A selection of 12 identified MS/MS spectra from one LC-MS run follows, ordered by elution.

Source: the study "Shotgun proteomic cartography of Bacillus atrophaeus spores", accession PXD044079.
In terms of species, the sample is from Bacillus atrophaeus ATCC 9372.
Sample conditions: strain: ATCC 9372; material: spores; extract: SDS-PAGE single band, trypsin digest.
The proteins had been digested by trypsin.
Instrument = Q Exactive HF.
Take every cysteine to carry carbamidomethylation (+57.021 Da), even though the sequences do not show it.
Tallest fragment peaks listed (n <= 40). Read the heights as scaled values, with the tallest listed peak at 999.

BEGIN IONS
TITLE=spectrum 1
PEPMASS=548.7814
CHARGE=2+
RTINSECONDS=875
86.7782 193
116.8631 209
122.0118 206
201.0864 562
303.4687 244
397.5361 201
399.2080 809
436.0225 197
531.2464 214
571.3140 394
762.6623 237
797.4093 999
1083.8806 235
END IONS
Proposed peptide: EAVPEHMKR (0.90)
Modifications: none
Monoisotopic mass: 1095.5495 Da
Precursor error: -1.2 ppm
Matched intensity: 59%
Matched peaks: [(201.0864, "b_2"), (399.2080, "y_6++"), (571.3140, "y_4"), (797.4093, "y_6")]

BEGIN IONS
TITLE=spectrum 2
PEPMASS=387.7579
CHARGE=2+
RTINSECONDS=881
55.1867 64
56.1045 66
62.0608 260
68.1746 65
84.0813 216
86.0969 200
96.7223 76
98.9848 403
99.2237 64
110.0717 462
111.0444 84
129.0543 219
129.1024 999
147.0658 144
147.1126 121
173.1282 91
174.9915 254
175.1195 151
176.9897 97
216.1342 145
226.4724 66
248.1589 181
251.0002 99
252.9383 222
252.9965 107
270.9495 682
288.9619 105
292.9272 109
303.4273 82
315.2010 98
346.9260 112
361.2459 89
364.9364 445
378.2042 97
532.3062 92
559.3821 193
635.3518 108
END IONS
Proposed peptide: SKVVLTK (0.90)
Modifications: none
Monoisotopic mass: 773.5011 Da
Precursor error: +0.2 ppm
Matched intensity: 32%
Matched peaks: [(84.0813, "imm K-NH3"), (86.0969, "imm L/I"), (129.1024, "y_1-H2O"), (147.1126, "y_1"), (216.1342, "b_2"), (248.1589, "y_2"), (315.2010, "b_3"), (361.2459, "y_3"), (559.3821, "y_5")]

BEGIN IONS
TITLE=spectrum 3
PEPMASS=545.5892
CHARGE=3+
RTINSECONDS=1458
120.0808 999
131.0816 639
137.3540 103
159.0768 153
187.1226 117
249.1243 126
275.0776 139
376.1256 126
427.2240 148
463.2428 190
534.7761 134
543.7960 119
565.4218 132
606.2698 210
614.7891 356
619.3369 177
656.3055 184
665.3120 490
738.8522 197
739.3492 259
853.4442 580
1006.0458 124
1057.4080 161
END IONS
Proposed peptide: SAFTCNTPHGVCKR (0.99)
Modifications: only the fixed ones
Monoisotopic mass: 1633.7453 Da
Precursor error: +0.3 ppm
Matched intensity: 83%
Matched peaks: [(120.0808, "imm F"), (131.0816, "a_2"), (159.0768, "b_2"), (249.1243, "FT internal"), (427.2240, "y_7++"), (463.2428, "y_3"), (534.7761, "y_9++"), (606.2698, "y_10-NH3++"), (614.7891, "y_10++"), (619.3369, "y_5"), (656.3055, "y_11-H2O++"), (665.3120, "y_11++"), (738.8522, "y_12++"), (739.3492, "y_12++ isotope"), (853.4442, "y_7")]

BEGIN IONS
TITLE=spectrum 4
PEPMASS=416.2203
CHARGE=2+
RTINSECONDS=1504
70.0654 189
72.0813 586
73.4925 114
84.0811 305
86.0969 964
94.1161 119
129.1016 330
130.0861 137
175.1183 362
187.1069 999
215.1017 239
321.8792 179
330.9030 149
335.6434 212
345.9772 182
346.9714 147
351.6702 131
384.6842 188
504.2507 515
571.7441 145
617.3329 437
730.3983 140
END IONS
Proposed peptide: DVINQSR (0.98)
Modifications: none
Monoisotopic mass: 830.4246 Da
Precursor error: +1.7 ppm
Matched intensity: 61%
Matched peaks: [(72.0813, "imm V"), (86.0969, "imm L/I"), (175.1183, "y_1"), (187.1069, "a_2"), (215.1017, "b_2"), (504.2507, "y_4"), (617.3329, "y_5")]

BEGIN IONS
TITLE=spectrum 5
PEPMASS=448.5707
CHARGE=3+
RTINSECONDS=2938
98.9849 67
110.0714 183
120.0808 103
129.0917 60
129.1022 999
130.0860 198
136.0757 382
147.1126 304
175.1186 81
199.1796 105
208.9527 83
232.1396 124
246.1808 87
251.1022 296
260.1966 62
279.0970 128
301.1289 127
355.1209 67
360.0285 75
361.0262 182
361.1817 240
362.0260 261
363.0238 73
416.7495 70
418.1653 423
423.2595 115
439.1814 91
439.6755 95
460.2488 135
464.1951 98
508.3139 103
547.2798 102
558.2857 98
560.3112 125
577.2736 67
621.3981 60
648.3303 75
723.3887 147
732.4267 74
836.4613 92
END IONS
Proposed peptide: TKDYLYHYIK (0.99)
Modifications: none
Monoisotopic mass: 1342.6921 Da
Precursor error: -1.4 ppm
Matched intensity: 44%
Matched peaks: [(110.0714, "imm H"), (129.1022, "y_1-H2O"), (130.0860, "y_1-NH3"), (136.0757, "imm Y"), (147.1126, "y_1"), (260.1966, "y_2"), (423.2595, "y_3"), (464.1951, "YHY internal"), (560.3112, "y_4"), (577.2736, "YLYH internal"), (723.3887, "y_5"), (836.4613, "y_6")]
Looks chimeric with: IIKDLDTSVEGR [z=3] - y_1 175.1186, y_2 232.1396, y_3 361.1817, y_4 460.2488, y_5 547.2798, y_6 648.3303

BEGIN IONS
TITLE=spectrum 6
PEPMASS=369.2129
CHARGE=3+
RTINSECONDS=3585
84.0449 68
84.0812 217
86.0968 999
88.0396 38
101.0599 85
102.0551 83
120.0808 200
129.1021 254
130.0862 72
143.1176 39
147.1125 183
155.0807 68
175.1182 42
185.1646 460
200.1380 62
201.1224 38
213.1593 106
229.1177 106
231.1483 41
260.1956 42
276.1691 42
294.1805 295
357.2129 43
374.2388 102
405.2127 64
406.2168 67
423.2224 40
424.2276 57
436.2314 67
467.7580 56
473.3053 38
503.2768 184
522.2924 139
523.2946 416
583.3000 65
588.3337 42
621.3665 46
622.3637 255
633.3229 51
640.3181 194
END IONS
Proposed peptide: KLFEDVNIK (0.99)
Modifications: none
Monoisotopic mass: 1104.6179 Da
Precursor error: -0.9 ppm
Matched intensity: 45%
Matched peaks: [(84.0449, "imm E-H2O"), (84.0812, "imm K-NH3"), (86.0968, "imm L/I"), (88.0396, "imm D"), (102.0551, "imm E"), (120.0808, "imm F"), (129.1021, "y_1-H2O"), (130.0862, "y_1-NH3"), (147.1125, "y_1"), (260.1956, "y_2"), (357.2129, "y_3-NH3"), (374.2388, "y_3"), (473.3053, "y_4"), (588.3337, "y_5"), (633.3229, "b_5")]

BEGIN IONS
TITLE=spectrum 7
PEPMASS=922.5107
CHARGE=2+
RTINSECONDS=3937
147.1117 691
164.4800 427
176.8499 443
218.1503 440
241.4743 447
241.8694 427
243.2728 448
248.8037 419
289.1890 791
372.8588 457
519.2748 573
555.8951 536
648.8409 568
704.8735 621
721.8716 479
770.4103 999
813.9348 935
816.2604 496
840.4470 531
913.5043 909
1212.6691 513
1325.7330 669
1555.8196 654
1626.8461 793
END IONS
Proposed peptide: RLKEQDLSIELTEAAK (0.90)
Modifications: none
Monoisotopic mass: 1843.0051 Da
Precursor error: +1.0 ppm
Matched intensity: 56%
Matched peaks: [(147.1117, "y_1"), (218.1503, "y_2"), (289.1890, "y_3"), (519.2748, "y_5"), (770.4103, "b_6"), (813.9348, "b_14++"), (840.4470, "b_15-H2O++"), (913.5043, "precursor-H2O++"), (1325.7330, "b_11"), (1555.8196, "b_13"), (1626.8461, "b_14")]

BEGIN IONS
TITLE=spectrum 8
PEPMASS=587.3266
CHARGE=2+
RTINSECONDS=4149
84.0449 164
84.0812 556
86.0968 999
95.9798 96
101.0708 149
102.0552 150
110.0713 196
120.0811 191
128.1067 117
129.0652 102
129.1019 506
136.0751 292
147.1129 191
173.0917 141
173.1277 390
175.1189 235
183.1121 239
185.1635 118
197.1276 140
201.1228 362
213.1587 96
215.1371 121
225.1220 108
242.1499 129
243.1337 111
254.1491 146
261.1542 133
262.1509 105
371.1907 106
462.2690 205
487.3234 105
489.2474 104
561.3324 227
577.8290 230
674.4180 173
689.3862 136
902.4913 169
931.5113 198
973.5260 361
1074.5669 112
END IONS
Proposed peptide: VTAGGVSDILNK (0.99)
Modifications: none
Monoisotopic mass: 1172.6401 Da
Precursor error: -1.2 ppm
Matched intensity: 52%
Matched peaks: [(84.0812, "imm K-NH3"), (86.0968, "imm L/I"), (129.1019, "y_1-H2O"), (147.1129, "y_1"), (173.1277, "a_2"), (183.1121, "b_2-H2O"), (201.1228, "b_2"), (254.1491, "b_3-H2O"), (261.1542, "y_2"), (487.3234, "y_4"), (689.3862, "y_6"), (902.4913, "y_9"), (973.5260, "y_10"), (1074.5669, "y_11")]
Looks chimeric with: QLEQLVTVSR [z=2] - y_1 175.1189, b_2 242.1499, y_2 262.1509, b_3 371.1907, y_4 462.2690, y_5 561.3324, y_6 674.4180, y_8 931.5113

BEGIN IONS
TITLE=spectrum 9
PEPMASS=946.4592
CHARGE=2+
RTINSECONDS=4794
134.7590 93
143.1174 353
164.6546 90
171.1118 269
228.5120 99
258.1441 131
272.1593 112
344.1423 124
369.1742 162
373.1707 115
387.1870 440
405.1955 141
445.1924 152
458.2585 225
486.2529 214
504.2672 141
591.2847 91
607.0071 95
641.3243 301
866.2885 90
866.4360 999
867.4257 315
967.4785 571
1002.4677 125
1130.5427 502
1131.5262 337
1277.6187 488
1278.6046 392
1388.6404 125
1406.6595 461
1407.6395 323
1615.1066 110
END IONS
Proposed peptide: GITDVEFYTPQHVEEK (0.99)
Modifications: none
Monoisotopic mass: 1890.9000 Da
Precursor error: +2.1 ppm
Matched intensity: 73%
Matched peaks: [(143.1174, "a_2"), (171.1118, "b_2"), (258.1441, "y_2-H2O"), (272.1593, "b_3"), (344.1423, "DVE internal"), (369.1742, "b_4-H2O"), (387.1870, "b_4"), (405.1955, "y_3"), (445.1924, "TDVE internal"), (458.2585, "a_5"), (486.2529, "b_5"), (504.2672, "y_4"), (591.2847, "PQHVE internal"), (641.3243, "y_5"), (866.4360, "y_7"), (967.4785, "y_8"), (1130.5427, "y_9"), (1277.6187, "y_10"), (1388.6404, "b_12"), (1406.6595, "y_11")]

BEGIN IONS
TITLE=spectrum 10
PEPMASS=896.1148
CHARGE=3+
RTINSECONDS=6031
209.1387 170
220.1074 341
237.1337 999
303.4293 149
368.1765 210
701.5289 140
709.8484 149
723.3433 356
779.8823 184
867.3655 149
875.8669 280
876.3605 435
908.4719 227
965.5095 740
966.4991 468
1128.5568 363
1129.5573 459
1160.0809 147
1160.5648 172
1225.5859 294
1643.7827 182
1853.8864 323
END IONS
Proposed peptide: VHMASIGHPLTGDELYGGSTFILDR (0.90)
Modifications: none
Monoisotopic mass: 2685.3221 Da
Precursor error: +0.2 ppm
Matched intensity: 72%
Matched peaks: [(209.1387, "a_2"), (220.1074, "b_4++"), (237.1337, "b_2"), (368.1765, "b_3"), (723.3433, "b_14++"), (779.8823, "b_15++"), (908.4719, "y_8"), (965.5095, "y_9"), (1128.5568, "y_10"), (1129.5573, "y_10 isotope"), (1160.0809, "y_22++"), (1225.5859, "y_23++"), (1643.7827, "y_15"), (1853.8864, "y_17")]

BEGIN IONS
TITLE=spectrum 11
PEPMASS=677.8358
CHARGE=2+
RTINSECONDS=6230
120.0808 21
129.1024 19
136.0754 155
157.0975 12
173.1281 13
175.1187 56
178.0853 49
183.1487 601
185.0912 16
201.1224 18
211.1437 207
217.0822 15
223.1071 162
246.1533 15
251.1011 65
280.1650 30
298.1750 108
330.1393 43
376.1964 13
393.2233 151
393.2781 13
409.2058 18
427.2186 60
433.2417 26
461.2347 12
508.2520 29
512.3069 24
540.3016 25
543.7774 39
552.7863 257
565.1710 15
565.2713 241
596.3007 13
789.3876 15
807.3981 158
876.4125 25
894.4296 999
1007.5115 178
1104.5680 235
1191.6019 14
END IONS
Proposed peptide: YSPISELGDFAR (0.99)
Modifications: none
Monoisotopic mass: 1353.6565 Da
Precursor error: +0.4 ppm
Matched intensity: 97%
Matched peaks: [(120.0808, "imm F"), (136.0754, "imm Y"), (157.0975, "SP-CO internal"), (173.1281, "IS-CO internal"), (175.1187, "y_1"), (183.1487, "PI-CO internal"), (185.0912, "SP internal"), (201.1224, "IS internal"), (211.1437, "PI internal"), (217.0822, "SE internal"), (223.1071, "a_2"), (246.1533, "y_2"), (251.1011, "b_2"), (280.1650, "SPI-H2O internal"), (298.1750, "SPI internal"), (330.1393, "b_3-H2O"), (376.1964, "y_3-NH3"), (393.2233, "y_3"), (427.2186, "PISE internal"), (433.2417, "a_4"), (461.2347, "b_4"), (508.2520, "y_4"), (540.3016, "PISEL internal"), (543.7774, "y_10-H2O++"), (552.7863, "y_10++"), (565.2713, "y_5"), (596.3007, "y_11++"), (789.3876, "y_7-H2O"), (807.3981, "y_7"), (876.4125, "y_8-H2O"), (894.4296, "y_8"), (1007.5115, "y_9"), (1104.5680, "y_10"), (1191.6019, "y_11")]

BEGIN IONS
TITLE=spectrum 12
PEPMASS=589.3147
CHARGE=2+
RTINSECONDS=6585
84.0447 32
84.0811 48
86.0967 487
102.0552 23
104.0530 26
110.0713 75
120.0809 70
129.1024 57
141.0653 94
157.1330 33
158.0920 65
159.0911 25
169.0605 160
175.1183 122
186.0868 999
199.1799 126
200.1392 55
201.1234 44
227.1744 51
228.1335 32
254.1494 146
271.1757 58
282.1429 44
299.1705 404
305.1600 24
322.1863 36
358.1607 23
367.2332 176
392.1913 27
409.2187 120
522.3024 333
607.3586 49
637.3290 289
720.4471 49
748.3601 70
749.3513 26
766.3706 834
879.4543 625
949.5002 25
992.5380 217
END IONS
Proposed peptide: ANLLEDLSFR (0.99)
Modifications: none
Monoisotopic mass: 1176.6139 Da
Precursor error: +0.8 ppm
Matched intensity: 87%
Matched peaks: [(84.0447, "imm E-H2O"), (86.0967, "imm L/I"), (102.0552, "imm E"), (120.0809, "imm F"), (158.0920, "a_2"), (169.0605, "b_2-NH3"), (175.1183, "y_1"), (186.0868, "b_2"), (199.1799, "LL-CO internal"), (200.1392, "NL-CO internal"), (201.1234, "LS internal"), (227.1744, "LL internal"), (228.1335, "NL internal"), (271.1757, "a_3"), (282.1429, "b_3-NH3"), (299.1705, "b_3"), (305.1600, "y_2-NH3"), (322.1863, "y_2"), (358.1607, "LED internal"), (392.1913, "y_3-NH3"), (409.2187, "y_3"), (522.3024, "y_4"), (637.3290, "y_5"), (748.3601, "y_6-H2O"), (749.3513, "y_6-NH3"), (766.3706, "y_6"), (879.4543, "y_7"), (992.5380, "y_8")]